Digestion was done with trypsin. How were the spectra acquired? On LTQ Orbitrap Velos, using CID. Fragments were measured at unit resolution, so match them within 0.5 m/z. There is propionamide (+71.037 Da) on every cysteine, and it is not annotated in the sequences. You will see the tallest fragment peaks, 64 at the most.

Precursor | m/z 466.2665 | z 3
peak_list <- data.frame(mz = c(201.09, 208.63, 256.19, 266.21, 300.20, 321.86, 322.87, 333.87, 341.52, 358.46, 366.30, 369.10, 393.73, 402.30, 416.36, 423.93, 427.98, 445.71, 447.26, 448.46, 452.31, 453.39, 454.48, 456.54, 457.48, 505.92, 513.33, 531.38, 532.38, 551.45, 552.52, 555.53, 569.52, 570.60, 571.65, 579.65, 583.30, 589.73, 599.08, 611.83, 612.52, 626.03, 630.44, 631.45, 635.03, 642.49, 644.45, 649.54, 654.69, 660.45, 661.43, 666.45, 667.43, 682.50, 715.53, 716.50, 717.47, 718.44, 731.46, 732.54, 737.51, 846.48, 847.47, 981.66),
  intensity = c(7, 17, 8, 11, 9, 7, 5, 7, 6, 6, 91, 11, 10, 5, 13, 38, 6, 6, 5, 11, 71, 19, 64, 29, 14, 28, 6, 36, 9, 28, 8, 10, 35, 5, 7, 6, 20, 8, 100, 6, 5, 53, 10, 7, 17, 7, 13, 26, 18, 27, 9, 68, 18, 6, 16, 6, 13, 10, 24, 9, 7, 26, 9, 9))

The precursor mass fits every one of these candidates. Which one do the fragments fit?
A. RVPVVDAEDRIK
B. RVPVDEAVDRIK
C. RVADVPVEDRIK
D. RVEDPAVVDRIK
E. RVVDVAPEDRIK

RVPVVDAEDRIK, labeled A. The number of matched b and y ions is 20 for A, 11 for B, 12 for C, 10 for D and 12 for E.

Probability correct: 99%
Assigned peaks:
  416.36 y3
  531.38 y4
  266.21 y4 2+
  660.45 y5
  731.46 y6
  366.30 y6 2+
  846.48 y7
  423.93 y7 2+
  571.65 y10 2+
  256.19 b2
  452.31 b4
  551.45 b5
  666.45 b6
  333.87 b6 2+
  737.51 b7
  981.66 b9
  569.52 b10 2+
  626.03 b11 2+
  513.33 y4-H2O
  642.49 y5-H2O
  453.39 b4 isotope
  532.38 y4 isotope
  552.52 b5 isotope
  661.43 y5 isotope
  667.43 b6 isotope
  732.54 y6 isotope
  847.47 y7 isotope